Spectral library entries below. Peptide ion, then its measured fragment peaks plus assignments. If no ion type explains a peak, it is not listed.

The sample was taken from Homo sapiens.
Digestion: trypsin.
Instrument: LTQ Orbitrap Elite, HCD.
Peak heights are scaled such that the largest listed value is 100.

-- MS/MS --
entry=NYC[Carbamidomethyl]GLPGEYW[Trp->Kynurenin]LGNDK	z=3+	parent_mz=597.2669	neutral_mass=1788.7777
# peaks
129.102(13) y_1-H2O
136.076(100) immonium Y
147.113(13) y_1
155.081(18) int PG
218.058(17) int C[Carbamidomethyl]G
250.119(37) a_2
262.139(13) y_2
278.112(13) b_2
284.122(31) int PGE
331.143(14) int C[Carbamidomethyl]GL
433.203(59) y_4
438.143(15) b_3
495.166(15) b_4
546.289(49) y_5
580.251(19) a_5
591.774(19) y_10^2+
608.246(20) b_5
637.260(14) int PGEYW[Trp->Kynurenin]
719.339(15) y_6-NH3
736.361(24) y_6
899.431(21) y_7
1182.544(14) y_10
Match probability: 0.90